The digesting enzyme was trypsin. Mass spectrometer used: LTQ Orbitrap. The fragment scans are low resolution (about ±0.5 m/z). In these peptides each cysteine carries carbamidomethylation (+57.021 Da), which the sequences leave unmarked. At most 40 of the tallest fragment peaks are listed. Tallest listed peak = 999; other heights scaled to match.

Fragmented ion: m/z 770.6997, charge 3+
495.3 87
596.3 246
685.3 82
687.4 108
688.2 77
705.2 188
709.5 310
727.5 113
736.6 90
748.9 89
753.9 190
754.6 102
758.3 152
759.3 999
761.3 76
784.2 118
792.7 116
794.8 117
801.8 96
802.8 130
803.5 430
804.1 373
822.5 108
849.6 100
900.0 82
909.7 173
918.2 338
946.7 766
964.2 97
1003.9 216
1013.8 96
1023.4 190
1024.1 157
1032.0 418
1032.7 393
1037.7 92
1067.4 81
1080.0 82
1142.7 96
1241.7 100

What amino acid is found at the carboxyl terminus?
K (lysine).

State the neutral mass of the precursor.
2309.077 Da [(m/z − 1.00728) × 3].

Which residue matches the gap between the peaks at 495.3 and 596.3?
The two peaks differ by 101.0; this matches threonine (T), residue mass 101.0.

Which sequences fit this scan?
CSGNGGGDVHQGFQSLLTEVNK[Label:13C(6)], 0.99

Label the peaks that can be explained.
y4 at 495.3, y5 at 596.3, y12²⁺ at 685.3, b8 at 705.2, y6 at 709.5, y13²⁺ at 753.9, b16²⁺ at 801.8, y14²⁺ at 803.5, y7 at 822.5, y17²⁺ at 918.2, y18²⁺ at 946.7, y19²⁺ at 1003.9, y20²⁺ at 1032.0, y9 at 1037.7, b21²⁺ at 1080.0, y11 at 1241.7

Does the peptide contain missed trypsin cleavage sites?
There are none.

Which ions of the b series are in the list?
b8, b16 and b21.

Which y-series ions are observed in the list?
y4, y5, y6, y7, y9, y11, y12, y13, y14, y17, y18, y19 and y20.

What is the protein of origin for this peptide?
Serpin B6 (Serpinb6, Q60854), residues 62 to 83; number of other genes with the same peptide: 1.